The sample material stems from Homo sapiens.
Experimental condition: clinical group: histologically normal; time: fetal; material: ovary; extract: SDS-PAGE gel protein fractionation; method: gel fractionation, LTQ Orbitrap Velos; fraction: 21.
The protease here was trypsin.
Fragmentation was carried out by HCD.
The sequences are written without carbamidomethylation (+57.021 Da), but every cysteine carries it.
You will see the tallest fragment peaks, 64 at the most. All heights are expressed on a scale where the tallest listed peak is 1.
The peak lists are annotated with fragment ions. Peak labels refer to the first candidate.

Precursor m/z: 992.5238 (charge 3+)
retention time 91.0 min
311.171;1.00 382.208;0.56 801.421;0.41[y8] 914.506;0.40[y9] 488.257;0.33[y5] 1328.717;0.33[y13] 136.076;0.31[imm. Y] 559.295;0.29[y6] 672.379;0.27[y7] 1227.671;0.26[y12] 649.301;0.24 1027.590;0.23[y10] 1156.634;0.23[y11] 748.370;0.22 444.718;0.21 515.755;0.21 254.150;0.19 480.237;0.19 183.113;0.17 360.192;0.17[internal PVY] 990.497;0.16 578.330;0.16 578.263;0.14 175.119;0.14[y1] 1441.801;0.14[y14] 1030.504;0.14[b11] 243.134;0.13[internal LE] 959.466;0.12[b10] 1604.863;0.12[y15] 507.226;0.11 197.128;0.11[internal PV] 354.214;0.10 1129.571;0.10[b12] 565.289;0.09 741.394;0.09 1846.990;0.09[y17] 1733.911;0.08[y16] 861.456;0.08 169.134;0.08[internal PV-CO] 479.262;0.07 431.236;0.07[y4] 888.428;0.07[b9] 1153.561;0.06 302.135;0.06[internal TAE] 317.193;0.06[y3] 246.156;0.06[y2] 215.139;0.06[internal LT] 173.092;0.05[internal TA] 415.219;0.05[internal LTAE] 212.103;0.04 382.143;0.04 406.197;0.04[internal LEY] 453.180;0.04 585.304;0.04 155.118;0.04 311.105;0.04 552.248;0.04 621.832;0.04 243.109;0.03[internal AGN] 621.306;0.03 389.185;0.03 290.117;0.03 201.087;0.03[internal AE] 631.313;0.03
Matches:
1) (ac)-VGAGAPVYMAAVLEYLTAEILELAGNAAR (almost certain, 99%)
Chemical formula: C134H215N33O41S
Calculated monoisotopic mass: 2974.5474 Da
Mass error: +0.7 ppm
Intensity explained: 53%
Observed mass: 2974.550 Da
Stretches of unproven order: V1-M9